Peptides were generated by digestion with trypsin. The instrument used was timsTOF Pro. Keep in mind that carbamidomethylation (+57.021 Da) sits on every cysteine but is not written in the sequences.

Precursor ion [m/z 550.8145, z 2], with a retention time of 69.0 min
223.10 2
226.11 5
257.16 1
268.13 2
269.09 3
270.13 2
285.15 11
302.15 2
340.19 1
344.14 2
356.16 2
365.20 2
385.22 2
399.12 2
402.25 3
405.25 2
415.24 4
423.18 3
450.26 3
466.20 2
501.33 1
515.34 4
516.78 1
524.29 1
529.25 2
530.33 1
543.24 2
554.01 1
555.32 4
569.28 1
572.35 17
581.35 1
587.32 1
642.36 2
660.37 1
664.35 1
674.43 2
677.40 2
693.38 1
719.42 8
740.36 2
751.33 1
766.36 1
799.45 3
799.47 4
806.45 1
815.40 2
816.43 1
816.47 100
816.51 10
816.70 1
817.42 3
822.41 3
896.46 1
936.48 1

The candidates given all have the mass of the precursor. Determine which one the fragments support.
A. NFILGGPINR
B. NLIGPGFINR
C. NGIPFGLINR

Choice C (NGIPFGLINR).

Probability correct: 0.99
Assignments: 257.16 (a3), 268.13 (b3-NH3), 285.15 (b3), 302.15 (internal-PFG), 385.22 (y3-NH3), 402.25 (y3), 415.24 (internal-GIPF), 515.34 (y4), 555.32 (y5-NH3), 569.28 (b6-NH3), 572.35 (y5), 642.36 (internal-PFGLIN), 719.42 (y6), 799.45 (y7-NH3), 816.47 (y7)